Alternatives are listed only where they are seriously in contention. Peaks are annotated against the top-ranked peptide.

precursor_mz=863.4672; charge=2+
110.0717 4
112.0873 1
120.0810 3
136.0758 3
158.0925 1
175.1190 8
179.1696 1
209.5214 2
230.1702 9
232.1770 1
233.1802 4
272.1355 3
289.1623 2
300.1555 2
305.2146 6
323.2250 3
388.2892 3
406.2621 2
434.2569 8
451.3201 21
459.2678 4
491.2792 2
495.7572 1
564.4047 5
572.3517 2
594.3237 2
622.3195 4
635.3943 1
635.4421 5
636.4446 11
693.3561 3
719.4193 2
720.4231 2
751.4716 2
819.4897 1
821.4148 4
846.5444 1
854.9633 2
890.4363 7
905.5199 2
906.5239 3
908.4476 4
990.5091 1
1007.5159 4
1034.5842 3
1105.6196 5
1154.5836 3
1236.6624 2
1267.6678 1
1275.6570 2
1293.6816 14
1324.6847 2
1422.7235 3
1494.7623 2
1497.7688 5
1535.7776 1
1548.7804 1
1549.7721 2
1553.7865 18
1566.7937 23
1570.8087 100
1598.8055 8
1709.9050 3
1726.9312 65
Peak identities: {"175.1190": "y1", "289.1623": "y2", "459.2678": "y4", "572.3517": "y5", "719.4193": "y6", "905.5199": "y8", "434.2569": "b1", "491.2792": "b2", "622.3195": "b3", "693.3561": "b4", "821.4148": "b5", "908.4476": "b6", "1007.5159": "b7", "1154.5836": "b8", "1267.6678": "b9", "1324.6847": "b10", "158.0925": "y1-NH3", "272.1355": "y2-NH3", "1275.6570": "y12-NH3", "890.4363": "b6-H2O", "406.2621": "a1", "594.3237": "a3", "112.0873": "R-NH3 immonium", "120.0810": "F immonium", "305.2146": "tag ion"}
ID: (tmtpro)-EGMAQSVFLGINR [99%]
Mods: a TMTpro tag on the N-terminus
Chemical formula: C69[13C]7H125N19[15N]2O22S
Explained intensity: 20%
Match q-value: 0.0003
Protein match: Glutathione synthetase (GSS, A0A9F5IWY5)
Residues: 113-125
Organism: Python bivittatus
Observed mass: 1724.920 Da

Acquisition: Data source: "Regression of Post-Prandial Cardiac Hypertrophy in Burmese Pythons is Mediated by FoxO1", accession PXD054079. Species: Python bivittatus. Recorded for this sample: material: heart ventricle tissue; mixed: pooled feeding timepoints (TMT multiplex). Protease for the digest: trypsin. The data come from Q Exactive HF-X. The software merged each recognised isotope cluster into one peak at charge 1.